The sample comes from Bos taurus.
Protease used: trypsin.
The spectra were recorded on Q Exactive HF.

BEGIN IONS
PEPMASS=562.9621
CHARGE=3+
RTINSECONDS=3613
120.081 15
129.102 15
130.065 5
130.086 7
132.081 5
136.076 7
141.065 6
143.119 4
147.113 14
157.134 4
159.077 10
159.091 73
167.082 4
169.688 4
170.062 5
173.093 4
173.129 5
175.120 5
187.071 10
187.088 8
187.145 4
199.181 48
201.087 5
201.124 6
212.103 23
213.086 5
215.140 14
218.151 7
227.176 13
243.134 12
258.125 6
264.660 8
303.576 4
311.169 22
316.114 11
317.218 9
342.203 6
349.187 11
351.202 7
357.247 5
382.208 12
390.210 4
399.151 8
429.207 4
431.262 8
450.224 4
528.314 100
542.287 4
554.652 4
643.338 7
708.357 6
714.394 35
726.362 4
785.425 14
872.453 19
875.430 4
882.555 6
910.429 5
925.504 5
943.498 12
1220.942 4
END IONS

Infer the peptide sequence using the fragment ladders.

The neutral mass of the precursor (m/z 562.9621, 3+) is 1685.864 Da.

Reading from the C-terminal end, the y series starts at water plus a proton (19.018):
y1 147.113: +128.095 = K
y2 218.151: +71.038 = A
y3 317.218: +99.067 = V
y4 431.262: +114.044 = N
y5 528.314: +97.052 = P
y6 714.394: +186.080 = W
y7 785.425: +71.031 = A
y8 872.453: +87.028 = S
y9 943.498: +71.045 = A
From the last y ion up to MH+: 743.37 = an unassigned stretch

The b ions, taken from the N-terminus, build up from a proton (1.007):
b2 227.176: +226.169 = a mass that would fit L/I + L/I
b3 342.203: +115.027 = D
b5 542.287: +200.084 = a mass that would fit A + E
b6 643.338: +101.051 = T

Joining the ladders at b 643.338 and y 943.498: 101.04 = T

Reading, N- to C-terminus: [226.169 Da]D[200.084 Da]TTASAWPNVAK (unresolved stretches are given as masses).

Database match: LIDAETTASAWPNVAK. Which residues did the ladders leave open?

- LI: calculated 226.168, observed 226.169
- AE: calculated 200.080, observed 200.084
Total: 1685.862 Da calculated, 1685.864 Da from the precursor.

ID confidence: 0.99
Ion assignments: 129.102: y1-H2O, 130.086: y1-NH3, 141.065: int AS-H2O, 147.113: y1, 159.077: int AS, 159.091: immonium W, 173.093: int TA, 187.071: int DA, 199.181: a2, 201.087: int AE, 201.124: y2-NH3, 212.103: int PN, 218.151: y2, 227.176: b2, 258.125: int AW, 264.660: y5++, 311.169: int PNV, 316.114: int DAE, 317.218: y3, 342.203: b3, 349.187: y6-NH3++, 382.208: int PNVA, 431.262: y4, 528.314: y5, 542.287: b5, 643.338: b6, 714.394: y6, 726.362: b7-H2O, 785.425: y7, 872.453: y8, 943.498: y9